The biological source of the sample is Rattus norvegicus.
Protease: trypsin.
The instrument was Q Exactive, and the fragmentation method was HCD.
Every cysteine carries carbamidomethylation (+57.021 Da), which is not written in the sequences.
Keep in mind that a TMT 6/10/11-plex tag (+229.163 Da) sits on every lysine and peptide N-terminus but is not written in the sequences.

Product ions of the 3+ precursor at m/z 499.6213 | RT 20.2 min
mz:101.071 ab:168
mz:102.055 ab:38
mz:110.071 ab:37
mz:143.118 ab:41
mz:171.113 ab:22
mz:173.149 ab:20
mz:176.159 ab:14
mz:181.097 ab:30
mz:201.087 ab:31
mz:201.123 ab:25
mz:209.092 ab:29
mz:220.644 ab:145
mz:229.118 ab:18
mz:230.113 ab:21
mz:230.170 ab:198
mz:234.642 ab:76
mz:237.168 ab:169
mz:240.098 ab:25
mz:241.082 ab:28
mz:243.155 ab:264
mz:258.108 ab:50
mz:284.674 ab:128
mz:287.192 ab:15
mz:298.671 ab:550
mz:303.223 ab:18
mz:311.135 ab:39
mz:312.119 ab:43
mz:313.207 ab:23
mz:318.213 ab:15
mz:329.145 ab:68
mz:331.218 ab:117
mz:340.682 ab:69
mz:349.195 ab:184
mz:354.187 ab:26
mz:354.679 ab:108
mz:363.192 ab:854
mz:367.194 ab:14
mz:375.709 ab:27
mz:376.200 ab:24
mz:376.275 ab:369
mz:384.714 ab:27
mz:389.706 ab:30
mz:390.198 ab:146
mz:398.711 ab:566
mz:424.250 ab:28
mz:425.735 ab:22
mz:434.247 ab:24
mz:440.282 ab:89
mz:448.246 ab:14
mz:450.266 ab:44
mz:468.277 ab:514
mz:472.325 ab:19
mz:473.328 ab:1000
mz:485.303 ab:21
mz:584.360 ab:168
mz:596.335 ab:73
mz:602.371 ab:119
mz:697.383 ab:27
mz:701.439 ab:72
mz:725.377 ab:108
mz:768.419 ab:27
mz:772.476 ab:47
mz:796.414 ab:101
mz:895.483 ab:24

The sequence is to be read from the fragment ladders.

Precursor m/z 499.6213 at 3+ works out to 1495.842 Da neutral mass.

y ladder (C-terminus first), start = water + proton (19.018):
y1 376.275: +357.257 = K(+229.16)
y2 473.328: +97.053 = P
y3 602.371: +129.043 = E
y4 701.439: +99.068 = V
y5 772.476: +71.037 = A
From the last y ion to the intact peptide (MH+): 724.37 = unidentified residues

The b ions, taken from the N-terminus, build up from a proton (1.007):
b1 331.218: +330.211 = T with the terminal +229.16
b2 468.277: +137.059 = H
b3 596.335: +128.058 = Q
b4 725.377: +129.042 = E
b5 796.414: +71.037 = A
b6 895.483: +99.069 = V
From the end of the b ladder to the whole peptide (MH+, less water): 583.36 = unidentified residues

Sequence matched: THQEAVEPK (theoretical mass 1495.840 Da).

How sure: 0.99
Peaks accounted for: [(101.07, "immonium Q"), (102.06, "immonium E"), (110.07, "immonium H"), (143.12, "int. AV-CO"), (171.11, "int. AV"), (201.09, "int. EA"), (201.12, "int. VE-CO"), (229.12, "int. VE"), (230.11, "int. QE-CO"), (230.17, "cleaved tag"), (234.64, "b2^2"), (237.17, "y2^2"), (240.10, "int. QE-H2O"), (258.11, "int. QE"), (298.67, "b3^2"), (303.22, "a1"), (311.14, "int. QEA-H2O"), (329.15, "int. QEA"), (331.22, "b1"), (354.19, "b4-H2O^2"), (354.68, "b4-NH3^2"), (363.19, "b4^2"), (376.28, "y1"), (389.71, "b5-H2O^2"), (390.20, "b5-NH3^2"), (398.71, "b5^2"), (440.28, "a2"), (448.25, "b6^2"), (450.27, "b2-H2O"), (468.28, "b2"), (473.33, "y2"), (584.36, "y3-H2O"), (596.34, "b3"), (602.37, "y3"), (697.38, "a4"), (701.44, "y4"), (725.38, "b4"), (768.42, "a5"), (772.48, "y5"), (796.41, "b5"), (895.48, "b6")]